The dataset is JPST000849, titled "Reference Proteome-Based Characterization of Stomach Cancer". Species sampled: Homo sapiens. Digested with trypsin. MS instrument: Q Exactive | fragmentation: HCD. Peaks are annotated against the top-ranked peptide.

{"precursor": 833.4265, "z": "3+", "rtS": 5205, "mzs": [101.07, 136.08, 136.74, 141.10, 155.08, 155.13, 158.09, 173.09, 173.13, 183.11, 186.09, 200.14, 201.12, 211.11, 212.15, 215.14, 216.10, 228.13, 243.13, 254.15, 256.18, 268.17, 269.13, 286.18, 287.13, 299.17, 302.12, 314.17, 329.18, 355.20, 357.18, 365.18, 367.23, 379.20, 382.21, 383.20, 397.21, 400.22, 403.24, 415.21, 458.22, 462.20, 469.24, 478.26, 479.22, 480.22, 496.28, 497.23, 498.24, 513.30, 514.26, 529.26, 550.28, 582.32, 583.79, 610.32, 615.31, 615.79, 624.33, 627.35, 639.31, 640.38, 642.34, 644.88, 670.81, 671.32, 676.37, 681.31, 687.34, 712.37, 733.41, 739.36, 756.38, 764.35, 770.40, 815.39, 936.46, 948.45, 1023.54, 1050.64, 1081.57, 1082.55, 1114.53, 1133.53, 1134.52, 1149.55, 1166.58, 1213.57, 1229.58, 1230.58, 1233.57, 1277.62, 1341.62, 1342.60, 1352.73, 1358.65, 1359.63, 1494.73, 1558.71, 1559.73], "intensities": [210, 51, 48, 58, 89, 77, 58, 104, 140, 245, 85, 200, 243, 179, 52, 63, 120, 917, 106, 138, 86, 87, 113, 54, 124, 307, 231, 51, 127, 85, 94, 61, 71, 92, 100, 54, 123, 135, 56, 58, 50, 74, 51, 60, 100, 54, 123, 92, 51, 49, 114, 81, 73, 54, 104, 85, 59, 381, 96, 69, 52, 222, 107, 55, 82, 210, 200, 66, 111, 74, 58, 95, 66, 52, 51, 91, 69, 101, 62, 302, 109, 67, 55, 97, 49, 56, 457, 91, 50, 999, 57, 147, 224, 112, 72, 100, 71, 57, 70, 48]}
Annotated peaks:
- y1, 155.13
- y2, 256.18
- y3, 403.24
- y4, 550.28
- y5, 687.34
- y7, 948.45
- y9, 1133.53
- y10, 1230.58
- y10++, 615.79
- y11, 1358.65
- y14++, 815.39
- y16++, 936.46
- b2, 228.13
- b3, 299.17
- b4, 400.22
- b5, 514.26
- b6, 627.35
- b7, 756.38
- y6-CH4SO, 770.40
- y10-CH4SO, 1166.58
- y10-NH3, 1213.57
- y10-CH4SO++, 583.79
- y11-NH3, 1341.62
- y11-H2O++, 670.81
- y11-NH3++, 671.32
- b2-NH3, 211.11
- b4-H2O, 382.21
- b4-NH3, 383.20
- b5-NH3, 497.23
- b6-NH3, 610.32
- b7-NH3, 739.36
- b10-H2O, 1023.54
- a2, 200.14
- int PG, 155.08
- int NA-CO, 158.09
- int AT, 173.09
- int TV-CO, 173.13
- int TV-H2O, 183.11
- int NA, 186.09
- int TV, 201.12
- int IE-CO, 215.14
- int TN, 216.10
- int IE, 243.13
- int LAT-H2O, 268.17
- int NAT-H2O, 269.13
- int LAT, 286.18
- int NAT, 287.13
- int ELA, 314.17
- int TNI, 329.18
- int NIE, 357.18
- int TNIE, 458.22
- imm Q, 101.07
Ranked matches:
* LNATNIELATVQPGQNFHM[+15.9949]FTK[+8.0142] (0.99)
Modified residues: oxidation on M19 and a heavy SILAC label on K22
Calculated monoisotopic mass: 2497.2515 Da
Explained intensity: 66%
Cleavages seen: 16 of 21
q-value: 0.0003
Protein match: Proteasome subunit alpha type-5 (PSMA5, P28066)
Location: 210-231
Taxon: Homo sapiens
Precursor neutral mass: 2497.258 Da
Residues the ladder does not order: L1-N2, A9-V11, G14-Q15, N16-F17